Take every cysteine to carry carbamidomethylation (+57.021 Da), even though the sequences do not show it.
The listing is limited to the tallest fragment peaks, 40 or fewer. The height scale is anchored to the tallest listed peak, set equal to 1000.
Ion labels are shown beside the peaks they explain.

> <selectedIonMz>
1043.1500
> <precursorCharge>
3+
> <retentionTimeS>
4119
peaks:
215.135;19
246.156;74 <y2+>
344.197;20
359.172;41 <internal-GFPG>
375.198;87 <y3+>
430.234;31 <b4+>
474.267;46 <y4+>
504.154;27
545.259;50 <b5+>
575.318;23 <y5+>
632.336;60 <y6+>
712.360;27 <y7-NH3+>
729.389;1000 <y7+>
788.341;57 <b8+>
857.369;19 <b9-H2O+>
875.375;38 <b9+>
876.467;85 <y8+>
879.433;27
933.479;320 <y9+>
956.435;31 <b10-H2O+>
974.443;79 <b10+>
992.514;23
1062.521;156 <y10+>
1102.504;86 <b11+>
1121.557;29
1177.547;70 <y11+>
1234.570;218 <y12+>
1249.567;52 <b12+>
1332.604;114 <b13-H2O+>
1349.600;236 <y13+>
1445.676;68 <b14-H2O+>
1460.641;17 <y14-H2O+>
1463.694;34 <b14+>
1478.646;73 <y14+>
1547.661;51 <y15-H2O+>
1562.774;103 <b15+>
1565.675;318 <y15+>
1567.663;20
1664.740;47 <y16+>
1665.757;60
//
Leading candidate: SDKVDGGESVQFTLVSEDGDEGFPGTVEAR
Reliability: high, 99%
Elemental formula: C132H203N35O53; Calculated mass: 3126.4265 Da; Error: +0.5 ppm; Intensity explained: 94%; Backbone bonds with an ion: 22 of 29; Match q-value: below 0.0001; Protein match: Aldose 1-epimerase (SMACR_06055, A0A8S8ZMC0); Residues: 109-138; Taxon: Sordaria macrospora; Neutral mass: 3126.428 Da; Order not shown by the fragments: S1-V4, G6-E8, T13-L14, A29-R30

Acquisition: Organism of origin: Sordaria macrospora. Recorded for this sample: strain: R19027 (wild type); genotype: wild type; genome: PRJNA391581; material: mycelium; time: 7 days; medium: BMM liquid medium; method: trypsin digestion, pH 8. Digest: trypsin.